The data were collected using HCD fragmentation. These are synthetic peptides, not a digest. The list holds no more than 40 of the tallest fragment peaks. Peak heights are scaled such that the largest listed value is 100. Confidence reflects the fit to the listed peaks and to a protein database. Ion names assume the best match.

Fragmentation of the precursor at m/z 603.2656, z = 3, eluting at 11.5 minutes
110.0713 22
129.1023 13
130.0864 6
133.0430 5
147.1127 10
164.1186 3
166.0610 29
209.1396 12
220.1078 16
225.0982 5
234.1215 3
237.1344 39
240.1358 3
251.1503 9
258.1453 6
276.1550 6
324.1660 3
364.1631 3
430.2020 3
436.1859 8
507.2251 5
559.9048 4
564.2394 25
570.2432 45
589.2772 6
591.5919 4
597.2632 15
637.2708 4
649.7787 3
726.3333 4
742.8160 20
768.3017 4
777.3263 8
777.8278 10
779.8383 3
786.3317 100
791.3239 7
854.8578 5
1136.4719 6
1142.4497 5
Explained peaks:
m/z 786.3317: y13^2+
m/z 570.2432: y14^3+
m/z 237.1344: b2
m/z 110.0713: immonium H
m/z 742.8160: y12^2+
m/z 597.2632: p-H2O^3+
m/z 129.1023: y1-H2O
m/z 209.1396: a2
m/z 147.1127: y1
m/z 777.8278: y13-H2O^2+ iso1
m/z 436.1859: y3
m/z 777.3263: y13-H2O^2+
m/z 130.0864: y1-NH3
m/z 258.1453: y2-H2O
m/z 276.1550: y2
m/z 133.0430: immonium C(cam)
m/z 1142.4497: y9
m/z 854.8578: y14^2+
m/z 225.0982: int. HS
m/z 507.2251: y4
m/z 768.3017: y6
m/z 430.2020: int. SGER
m/z 324.1660: b3
m/z 649.7787: y10^2+
Suggested sequence: VHSGERPYNC(cam)TAC(cam)EK (confident, 99%)
Molecular formula: C73H114N24O26S2 | Calculated monoisotopic mass: 1806.7778 Da | Error: -1.5 ppm | Intensity explained: 74% | Backbone bonds with an ion: 10 of 14